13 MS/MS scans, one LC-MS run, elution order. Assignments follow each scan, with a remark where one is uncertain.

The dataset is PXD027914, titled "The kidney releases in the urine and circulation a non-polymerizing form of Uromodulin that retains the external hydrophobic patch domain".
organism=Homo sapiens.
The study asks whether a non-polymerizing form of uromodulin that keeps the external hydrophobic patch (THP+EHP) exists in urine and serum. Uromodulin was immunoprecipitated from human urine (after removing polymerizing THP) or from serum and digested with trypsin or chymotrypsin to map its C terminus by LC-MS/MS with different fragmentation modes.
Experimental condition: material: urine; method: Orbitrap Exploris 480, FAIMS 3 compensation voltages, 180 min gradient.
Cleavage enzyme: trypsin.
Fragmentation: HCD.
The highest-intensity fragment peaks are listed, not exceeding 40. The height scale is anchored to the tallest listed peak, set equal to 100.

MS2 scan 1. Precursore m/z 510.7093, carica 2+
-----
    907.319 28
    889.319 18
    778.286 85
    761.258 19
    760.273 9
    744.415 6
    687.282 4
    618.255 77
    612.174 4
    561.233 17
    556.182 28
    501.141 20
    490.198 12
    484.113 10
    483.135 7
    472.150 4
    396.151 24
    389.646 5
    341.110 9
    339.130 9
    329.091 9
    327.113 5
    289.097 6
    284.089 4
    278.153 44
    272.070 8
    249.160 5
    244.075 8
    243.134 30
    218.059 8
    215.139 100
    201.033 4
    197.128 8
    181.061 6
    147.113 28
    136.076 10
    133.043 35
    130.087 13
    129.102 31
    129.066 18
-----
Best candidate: LEC[Carbamidomethyl]GAN[Ammonia-loss]DMK
Estimated confidence: leaning, 75%
Interpreted peaks:
-----
    907.319 28 = y8
    889.319 18 = y8-18
    778.286 85 = y7
    761.258 19 = y7-17
    760.273 9 = y7-18
    744.415 6 = none
    687.282 4 = none
    618.255 77 = y6
    612.174 4 = none
    561.233 17 = y5
    556.182 28 = none
    501.141 20 = none
    490.198 12 = y4
    484.113 10 = none
    483.135 7 = none
    472.150 4 = none
    396.151 24 = none
    389.646 5 = y7(2+)
    341.110 9 = internal GAN[Ammonia-loss]D
    339.130 9 = none
    329.091 9 = none
    327.113 5 = none
    289.097 6 = internal C[Carbamidomethyl]GA
    284.089 4 = internal AN[Ammonia-loss]D
    278.153 44 = y2
    272.070 8 = none
    249.160 5 = none
    244.075 8 = none
    243.134 30 = b2
    218.059 8 = internal C[Carbamidomethyl]G
    215.139 100 = a2
    201.033 4 = none
    197.128 8 = none
    181.061 6 = none
    147.113 28 = y1
    136.076 10 = none
    133.043 35 = immonium C(cam)
    130.087 13 = y1-17
    129.102 31 = y1-18
    129.066 18 = internal GA
-----

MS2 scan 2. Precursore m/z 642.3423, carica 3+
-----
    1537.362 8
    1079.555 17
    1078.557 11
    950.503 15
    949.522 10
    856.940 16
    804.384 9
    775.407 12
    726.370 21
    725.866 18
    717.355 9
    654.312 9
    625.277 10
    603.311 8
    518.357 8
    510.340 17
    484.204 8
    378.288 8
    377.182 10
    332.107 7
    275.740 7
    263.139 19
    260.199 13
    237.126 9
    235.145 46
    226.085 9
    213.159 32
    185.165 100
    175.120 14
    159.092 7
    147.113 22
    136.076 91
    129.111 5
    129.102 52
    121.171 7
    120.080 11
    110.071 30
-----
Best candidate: IVYVNEKEGGPNN[Deamidated]HLLK
Estimated confidence: leaning, 65%
Close rivals: IVYVNEKEGGPN[Deamidated]NHLLK (doubtful, 25%)
Localization is not certain.
Interpreted peaks (best match):
-----
    1537.362 8 = none
    1079.555 17 = y10
    1078.557 11 = none
    950.503 15 = y9
    949.522 10 = none
    856.940 16 = y15(2+)
    804.384 9 = none
    775.407 12 = y14(2+)
    726.370 21 = y13(2+)+i
    725.866 18 = y13(2+)
    717.355 9 = y13-17(2+)
    654.312 9 = none
    625.277 10 = none
    603.311 8 = none
    518.357 8 = none
    510.340 17 = y4
    484.204 8 = none
    378.288 8 = none
    377.182 10 = internal YVN
    332.107 7 = none
    275.740 7 = none
    263.139 19 = internal VY
    260.199 13 = y2
    237.126 9 = none
    235.145 46 = internal VY-28
    226.085 9 = none
    213.159 32 = b2
    185.165 100 = a2
    175.120 14 = none
    159.092 7 = none
    147.113 22 = y1
    136.076 91 = immonium Y
    129.111 5 = none
    129.102 52 = y1-18
    121.171 7 = none
    120.080 11 = none
    110.071 30 = immonium H
-----

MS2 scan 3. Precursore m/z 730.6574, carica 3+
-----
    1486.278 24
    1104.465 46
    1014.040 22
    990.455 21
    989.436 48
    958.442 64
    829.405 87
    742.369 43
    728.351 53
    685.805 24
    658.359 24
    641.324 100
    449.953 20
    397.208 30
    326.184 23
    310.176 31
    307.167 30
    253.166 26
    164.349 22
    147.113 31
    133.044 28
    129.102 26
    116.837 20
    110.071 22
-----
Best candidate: LRNPC[Carbamidomethyl]TSEQN[Deamidated]C[Carbamidomethyl]TSPFSYK
Estimated confidence: fairly confident, 90%
Interpreted peaks:
-----
    1486.278 24 = none
    1104.465 46 = y9
    1014.040 22 = none
    990.455 21 = none
    989.436 48 = y8
    958.442 64 = b8
    829.405 87 = b7
    742.369 43 = b6
    728.351 53 = none
    685.805 24 = none
    658.359 24 = none
    641.324 100 = b5
    449.953 20 = none
    397.208 30 = y3
    326.184 23 = none
    310.176 31 = y2
    307.167 30 = none
    253.166 26 = b2-17
    164.349 22 = none
    147.113 31 = y1
    133.044 28 = immonium C(cam)
    129.102 26 = y1-18
    116.837 20 = none
    110.071 22 = none
-----

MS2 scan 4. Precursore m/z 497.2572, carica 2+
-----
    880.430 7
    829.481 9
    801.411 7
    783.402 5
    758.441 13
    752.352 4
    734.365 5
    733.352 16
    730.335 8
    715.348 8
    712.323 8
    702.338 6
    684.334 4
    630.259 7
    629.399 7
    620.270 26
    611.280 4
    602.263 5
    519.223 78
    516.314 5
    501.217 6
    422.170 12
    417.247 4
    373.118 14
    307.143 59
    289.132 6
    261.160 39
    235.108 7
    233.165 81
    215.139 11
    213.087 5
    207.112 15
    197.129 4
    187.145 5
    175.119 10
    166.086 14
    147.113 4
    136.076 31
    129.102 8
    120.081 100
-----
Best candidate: LFLTPDC[Carbamidomethyl]K
Estimated confidence: confident, 99%
Interpreted peaks:
-----
    880.430 7 = y7
    829.481 9 = none
    801.411 7 = none
    783.402 5 = none
    758.441 13 = none
    752.352 4 = none
    734.365 5 = none
    733.352 16 = y6
    730.335 8 = none
    715.348 8 = y6-18
    712.323 8 = none
    702.338 6 = none
    684.334 4 = none
    630.259 7 = none
    629.399 7 = none
    620.270 26 = y5
    611.280 4 = none
    602.263 5 = y5-18
    519.223 78 = y4
    516.314 5 = none
    501.217 6 = y4-18
    422.170 12 = y3
    417.247 4 = none
    373.118 14 = internal PDC[Carbamidomethyl]
    307.143 59 = y2
    289.132 6 = y2-18
    261.160 39 = b2
    235.108 7 = none
    233.165 81 = a2
    215.139 11 = internal LT
    213.087 5 = internal PD
    207.112 15 = none
    197.129 4 = internal LT-18
    187.145 5 = internal LT-28
    175.119 10 = none
    166.086 14 = none
    147.113 4 = y1
    136.076 31 = none
    129.102 8 = y1-18
    120.081 100 = immonium F
-----

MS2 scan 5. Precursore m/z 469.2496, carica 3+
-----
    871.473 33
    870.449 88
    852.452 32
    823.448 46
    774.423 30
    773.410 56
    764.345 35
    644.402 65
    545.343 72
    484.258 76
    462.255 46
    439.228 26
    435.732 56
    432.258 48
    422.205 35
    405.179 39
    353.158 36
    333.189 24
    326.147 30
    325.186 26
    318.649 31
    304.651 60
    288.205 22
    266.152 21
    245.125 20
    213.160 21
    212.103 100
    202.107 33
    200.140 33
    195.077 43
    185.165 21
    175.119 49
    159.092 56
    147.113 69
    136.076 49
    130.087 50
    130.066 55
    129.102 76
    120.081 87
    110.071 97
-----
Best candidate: NPNLPPET[Dehydrated]VDSLK
Estimated confidence: tentative, 55%
Close rivals: NPNLPPE[Dehydrated]TVDSLK (doubtful, 35%)
Localization is not certain.
Interpreted peaks (best match):
-----
    871.473 33 = none
    870.449 88 = y8
    852.452 32 = y8-18
    823.448 46 = none
    774.423 30 = none
    773.410 56 = y7
    764.345 35 = none
    644.402 65 = none
    545.343 72 = none
    484.258 76 = y9(2+)
    462.255 46 = y4
    439.228 26 = b4
    435.732 56 = y8(2+)
    432.258 48 = none
    422.205 35 = b4-17
    405.179 39 = none
    353.158 36 = none
    333.189 24 = none
    326.147 30 = b3
    325.186 26 = internal PNL
    318.649 31 = none
    304.651 60 = none
    288.205 22 = none
    266.152 21 = none
    245.125 20 = none
    213.160 21 = none
    212.103 100 = b2
    202.107 33 = none
    200.140 33 = none
    195.077 43 = b2-17
    185.165 21 = none
    175.119 49 = none
    159.092 56 = none
    147.113 69 = y1
    136.076 49 = none
    130.087 50 = y1-17
    130.066 55 = none
    129.102 76 = y1-18
    120.081 87 = none
    110.071 97 = none
-----

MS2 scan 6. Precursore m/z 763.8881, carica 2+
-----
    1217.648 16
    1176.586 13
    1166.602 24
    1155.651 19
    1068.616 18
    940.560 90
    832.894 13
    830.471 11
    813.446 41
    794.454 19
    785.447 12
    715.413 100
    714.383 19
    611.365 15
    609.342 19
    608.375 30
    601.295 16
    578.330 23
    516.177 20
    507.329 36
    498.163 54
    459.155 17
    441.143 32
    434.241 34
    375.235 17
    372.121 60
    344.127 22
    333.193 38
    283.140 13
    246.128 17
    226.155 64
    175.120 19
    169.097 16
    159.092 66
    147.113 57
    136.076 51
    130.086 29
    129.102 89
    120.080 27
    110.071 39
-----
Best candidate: C[Pyro-carbamidomethyl]EVSGAPKPAITWK
Estimated confidence: leaning, 70%
Interpreted peaks:
-----
    1217.648 16 = none
    1176.586 13 = none
    1166.602 24 = none
    1155.651 19 = y11
    1068.616 18 = y10
    940.560 90 = y8
    832.894 13 = none
    830.471 11 = none
    813.446 41 = none
    794.454 19 = none
    785.447 12 = none
    715.413 100 = y6
    714.383 19 = none
    611.365 15 = none
    609.342 19 = none
    608.375 30 = internal PKPAIT
    601.295 16 = none
    578.330 23 = y11(2+)
    516.177 20 = b5
    507.329 36 = internal PKPAI
    498.163 54 = b5-18
    459.155 17 = b4
    441.143 32 = b4-18
    434.241 34 = y3
    375.235 17 = none
    372.121 60 = b3
    344.127 22 = a3
    333.193 38 = y2
    283.140 13 = none
    246.128 17 = none
    226.155 64 = internal PK
    175.120 19 = none
    169.097 16 = internal AP
    159.092 66 = immonium W
    147.113 57 = y1
    136.076 51 = none
    130.086 29 = y1-17
    129.102 89 = y1-18
    120.080 27 = none
    110.071 39 = none
-----

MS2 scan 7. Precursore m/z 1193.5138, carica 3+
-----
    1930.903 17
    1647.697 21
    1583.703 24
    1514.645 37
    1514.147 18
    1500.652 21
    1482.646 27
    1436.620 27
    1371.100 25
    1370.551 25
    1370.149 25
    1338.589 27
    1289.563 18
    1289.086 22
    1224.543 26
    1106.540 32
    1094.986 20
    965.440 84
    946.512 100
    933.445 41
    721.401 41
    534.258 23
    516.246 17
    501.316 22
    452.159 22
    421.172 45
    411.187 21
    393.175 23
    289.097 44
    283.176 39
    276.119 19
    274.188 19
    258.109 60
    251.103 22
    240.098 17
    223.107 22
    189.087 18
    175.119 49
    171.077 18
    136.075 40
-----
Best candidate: none found

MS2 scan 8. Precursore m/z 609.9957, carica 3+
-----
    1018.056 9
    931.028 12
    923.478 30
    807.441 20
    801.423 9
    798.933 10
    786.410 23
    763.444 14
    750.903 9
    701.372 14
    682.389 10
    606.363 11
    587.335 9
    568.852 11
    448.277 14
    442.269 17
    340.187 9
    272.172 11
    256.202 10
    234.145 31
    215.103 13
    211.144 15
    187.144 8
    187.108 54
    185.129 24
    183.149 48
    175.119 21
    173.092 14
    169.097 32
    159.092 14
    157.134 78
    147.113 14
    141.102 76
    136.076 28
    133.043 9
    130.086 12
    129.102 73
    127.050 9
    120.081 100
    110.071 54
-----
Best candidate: DVLVRW[Dioxidation]LQGSQELPR
Estimated confidence: fairly confident, 85%
Interpreted peaks:
-----
    1018.056 9 = none
    931.028 12 = none
    923.478 30 = none
    807.441 20 = y13(2+)
    801.423 9 = b6
    798.933 10 = y13-17(2+)
    786.410 23 = y7
    763.444 14 = none
    750.903 9 = y12(2+)
    701.372 14 = y11(2+)
    682.389 10 = none
    606.363 11 = none
    587.335 9 = none
    568.852 11 = none
    448.277 14 = none
    442.269 17 = none
    340.187 9 = internal ELP
    272.172 11 = y2
    256.202 10 = none
    234.145 31 = none
    215.103 13 = b2
    211.144 15 = none
    187.144 8 = none
    187.108 54 = a2
    185.129 24 = none
    183.149 48 = none
    175.119 21 = y1
    173.092 14 = none
    169.097 32 = none
    159.092 14 = immonium W
    157.134 78 = none
    147.113 14 = none
    141.102 76 = none
    136.076 28 = none
    133.043 9 = none
    130.086 12 = none
    129.102 73 = none
    127.050 9 = none
    120.081 100 = none
    110.071 54 = none
-----

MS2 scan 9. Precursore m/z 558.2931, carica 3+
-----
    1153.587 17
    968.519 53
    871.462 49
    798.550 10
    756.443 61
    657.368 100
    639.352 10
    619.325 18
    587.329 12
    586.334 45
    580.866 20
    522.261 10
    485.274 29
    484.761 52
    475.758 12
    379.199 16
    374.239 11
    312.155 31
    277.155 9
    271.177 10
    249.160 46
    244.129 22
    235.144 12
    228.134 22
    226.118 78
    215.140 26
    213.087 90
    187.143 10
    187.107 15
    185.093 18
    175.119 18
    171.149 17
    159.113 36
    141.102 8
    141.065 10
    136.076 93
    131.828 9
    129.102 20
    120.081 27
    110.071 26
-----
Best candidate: GSVYIGGAPDVATLT[Dehydrated]GGR
Estimated confidence: leaning, 75%
Close rivals: GSVYIGGAPDVAT[Dehydrated]LTGGR (doubtful, 5%)
Localization is not certain.
Interpreted peaks (best match):
-----
    1153.587 17 = y13
    968.519 53 = y10
    871.462 49 = y9
    798.550 10 = none
    756.443 61 = y8
    657.368 100 = y7
    639.352 10 = y7-18
    619.325 18 = none
    587.329 12 = none
    586.334 45 = y6
    580.866 20 = none
    522.261 10 = none
    485.274 29 = y5
    484.761 52 = y10(2+)
    475.758 12 = y10-18(2+)
    379.199 16 = none
    374.239 11 = none
    312.155 31 = internal PDV
    277.155 9 = internal YI
    271.177 10 = none
    249.160 46 = internal YI-28
    244.129 22 = b3
    235.144 12 = none
    228.134 22 = internal IGG
    226.118 78 = b3-18
    215.140 26 = internal TL
    213.087 90 = internal PD
    187.143 10 = internal TL-28
    187.107 15 = internal SV
    185.093 18 = internal PD-28
    175.119 18 = y1
    171.149 17 = none
    159.113 36 = internal SV-28
    141.102 8 = none
    141.065 10 = internal T[Dehydrated]G
    136.076 93 = immonium Y
    131.828 9 = none
    129.102 20 = none
    120.081 27 = none
    110.071 26 = none
-----

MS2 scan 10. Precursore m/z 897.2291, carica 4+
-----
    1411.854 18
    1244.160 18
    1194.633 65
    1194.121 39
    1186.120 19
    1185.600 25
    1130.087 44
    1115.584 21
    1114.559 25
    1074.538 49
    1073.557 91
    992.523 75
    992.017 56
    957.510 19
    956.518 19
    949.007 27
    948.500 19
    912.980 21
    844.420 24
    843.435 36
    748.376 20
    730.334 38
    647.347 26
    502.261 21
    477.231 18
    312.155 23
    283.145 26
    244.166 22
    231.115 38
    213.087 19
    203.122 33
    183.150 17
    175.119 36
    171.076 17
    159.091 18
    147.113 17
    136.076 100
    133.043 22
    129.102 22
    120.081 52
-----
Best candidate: IASSQLTGLGTAVQLYSAYEENN[Deamidated]RTFLLAAVKR
Estimated confidence: doubtful, 30%
Close rivals: IASSQLTGLGTAVQLYSAYEEN[Deamidated]NRTFLLAAVKR (doubtful, 25%)
Localization is not certain.
Interpreted peaks (best match):
-----
    1411.854 18 = none
    1244.160 18 = none
    1194.633 65 = none
    1194.121 39 = y20(2+)
    1186.120 19 = none
    1185.600 25 = y20-17(2+)
    1130.087 44 = y19(2+)
    1115.584 21 = none
    1114.559 25 = none
    1074.538 49 = none
    1073.557 91 = y18(2+)
    992.523 75 = y17(2+)+i
    992.017 56 = y17(2+)
    957.510 19 = none
    956.518 19 = none
    949.007 27 = y16(2+)+i
    948.500 19 = y16(2+)
    912.980 21 = y15(2+)
    844.420 24 = none
    843.435 36 = none
    748.376 20 = none
    730.334 38 = none
    647.347 26 = none
    502.261 21 = none
    477.231 18 = none
    312.155 23 = none
    283.145 26 = none
    244.166 22 = a3
    231.115 38 = none
    213.087 19 = none
    203.122 33 = none
    183.150 17 = none
    175.119 36 = y1
    171.076 17 = none
    159.091 18 = none
    147.113 17 = none
    136.076 100 = immonium Y
    133.043 22 = none
    129.102 22 = none
    120.081 52 = immonium F
-----

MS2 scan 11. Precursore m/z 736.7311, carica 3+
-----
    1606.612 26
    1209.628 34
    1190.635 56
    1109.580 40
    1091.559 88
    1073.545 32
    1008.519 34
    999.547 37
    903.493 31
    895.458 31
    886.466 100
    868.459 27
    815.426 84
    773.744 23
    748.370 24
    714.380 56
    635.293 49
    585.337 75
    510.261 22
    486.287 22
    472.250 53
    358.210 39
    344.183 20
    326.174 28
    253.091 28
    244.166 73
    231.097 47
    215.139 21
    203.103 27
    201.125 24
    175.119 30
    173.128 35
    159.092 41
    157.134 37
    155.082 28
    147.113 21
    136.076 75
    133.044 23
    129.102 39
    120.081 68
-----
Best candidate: ETLLWHN[Deamidated]ITVIATEINNPK picked at isotope +1
Estimated confidence: fairly confident, 90%
Interpreted peaks:
-----
    1606.612 26 = none
    1209.628 34 = none
    1190.635 56 = b10-18
    1109.580 40 = none
    1091.559 88 = b9-18
    1073.545 32 = none
    1008.519 34 = b8
    999.547 37 = y9
    903.493 31 = none
    895.458 31 = none
    886.466 100 = y8
    868.459 27 = b15(2+)
    815.426 84 = y7
    773.744 23 = none
    748.370 24 = none
    714.380 56 = y6
    635.293 49 = none
    585.337 75 = y5
    510.261 22 = none
    486.287 22 = none
    472.250 53 = y4
    358.210 39 = y3
    344.183 20 = b3
    326.174 28 = b3-18
    253.091 28 = none
    244.166 73 = y2
    231.097 47 = b2
    215.139 21 = internal TL
    203.103 27 = a2
    201.125 24 = internal TV
    175.119 30 = none
    173.128 35 = internal TV-28
    159.092 41 = immonium W
    157.134 37 = none
    155.082 28 = none
    147.113 21 = y1
    136.076 75 = none
    133.044 23 = none
    129.102 39 = y1-18
    120.081 68 = none
-----

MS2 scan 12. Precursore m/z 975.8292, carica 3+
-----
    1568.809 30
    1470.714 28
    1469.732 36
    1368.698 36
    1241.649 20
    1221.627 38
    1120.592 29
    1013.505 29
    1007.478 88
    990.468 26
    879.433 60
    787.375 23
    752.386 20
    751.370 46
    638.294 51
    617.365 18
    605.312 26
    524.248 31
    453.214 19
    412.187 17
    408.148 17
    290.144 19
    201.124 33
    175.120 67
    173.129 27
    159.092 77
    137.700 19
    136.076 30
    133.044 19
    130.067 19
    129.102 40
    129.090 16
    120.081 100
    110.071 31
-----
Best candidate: ALWQADTQVTSGVVTFTLQQLNAYN[Deamidated]R
Estimated confidence: confident, 99%
Interpreted peaks:
-----
    1568.809 30 = y13
    1470.714 28 = none
    1469.732 36 = y12
    1368.698 36 = y11
    1241.649 20 = none
    1221.627 38 = y10
    1120.592 29 = y9
    1013.505 29 = b9
    1007.478 88 = y8
    990.468 26 = y8-17
    879.433 60 = y7
    787.375 23 = none
    752.386 20 = none
    751.370 46 = y6
    638.294 51 = y5
    617.365 18 = none
    605.312 26 = none
    524.248 31 = y4
    453.214 19 = y3
    412.187 17 = none
    408.148 17 = none
    290.144 19 = y2
    201.124 33 = internal VT
    175.120 67 = y1
    173.129 27 = internal VT-28
    159.092 77 = immonium W
    137.700 19 = none
    136.076 30 = immonium Y
    133.044 19 = none
    130.067 19 = none
    129.102 40 = none
    129.090 16 = none
    120.081 100 = immonium F
    110.071 31 = none
-----

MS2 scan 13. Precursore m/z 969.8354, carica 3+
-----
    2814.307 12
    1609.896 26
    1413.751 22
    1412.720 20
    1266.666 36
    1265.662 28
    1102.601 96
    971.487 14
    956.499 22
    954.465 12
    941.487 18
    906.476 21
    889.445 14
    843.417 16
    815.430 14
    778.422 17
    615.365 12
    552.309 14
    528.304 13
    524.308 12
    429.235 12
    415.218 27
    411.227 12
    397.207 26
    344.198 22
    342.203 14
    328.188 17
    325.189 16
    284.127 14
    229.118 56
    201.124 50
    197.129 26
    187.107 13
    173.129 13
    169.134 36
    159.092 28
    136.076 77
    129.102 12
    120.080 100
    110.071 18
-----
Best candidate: IN[Deamidated]VSLLDINDNSPVFYPVQYFAHIK
Estimated confidence: fairly confident, 90%
Interpreted peaks:
-----
    2814.307 12 = none
    1609.896 26 = none
    1413.751 22 = none
    1412.720 20 = y11
    1266.666 36 = y10+i
    1265.662 28 = y10
    1102.601 96 = y9
    971.487 14 = none
    956.499 22 = none
    954.465 12 = y16-17(2+)
    941.487 18 = none
    906.476 21 = y7
    889.445 14 = y7-17
    843.417 16 = none
    815.430 14 = none
    778.422 17 = y6
    615.365 12 = y5
    552.309 14 = none
    528.304 13 = b5
    524.308 12 = none
    429.235 12 = internal SLLD
    415.218 27 = b4
    411.227 12 = none
    397.207 26 = b4-18
    344.198 22 = internal PVF
    342.203 14 = internal LLD
    328.188 17 = b3
    325.189 16 = none
    284.127 14 = none
    229.118 56 = b2
    201.124 50 = a2
    197.129 26 = internal PV
    187.107 13 = internal VS
    173.129 13 = none
    169.134 36 = internal PV-28
    159.092 28 = none
    136.076 77 = immonium Y
    129.102 12 = y1-18
    120.080 100 = immonium F
    110.071 18 = immonium H
-----